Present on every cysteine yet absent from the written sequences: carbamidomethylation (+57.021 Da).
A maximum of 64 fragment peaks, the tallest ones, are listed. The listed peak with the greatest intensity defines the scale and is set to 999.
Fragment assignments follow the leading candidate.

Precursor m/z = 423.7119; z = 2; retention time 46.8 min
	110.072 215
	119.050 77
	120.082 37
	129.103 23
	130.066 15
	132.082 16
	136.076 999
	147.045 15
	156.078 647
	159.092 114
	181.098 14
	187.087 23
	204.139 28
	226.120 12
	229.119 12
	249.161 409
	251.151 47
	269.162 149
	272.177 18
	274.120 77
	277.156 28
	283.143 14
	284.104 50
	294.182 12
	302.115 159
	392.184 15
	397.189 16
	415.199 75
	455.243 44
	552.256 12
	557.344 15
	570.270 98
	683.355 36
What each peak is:
y1 +H 156.078
y2 +I 269.162
y3 +W 455.243
y4 +D 570.270
y5 +L 683.355
b2 +YL 277.156
b3 +D 392.184
y2-H2O 251.151
y4-H2O 552.256
a2 249.161
prec-NH3++ 415.199
internal LD 229.119
internal DW-CO 274.120
internal DW 302.115
imm. H 110.072
imm. Y 136.076
imm. W 159.092
First choice: YLDWIH (0.98)
Chemical formula: C42H55N9O10 | Precursor mass error: +2.4 ppm | Explained intensity: 89% | Backbone bonds with an ion: 5 of 5 | Neutral mass: 845.409 Da | Stretches of unproven order: none

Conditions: Sampled organism(s): Homo sapiens. Which fragmentation method? HCD.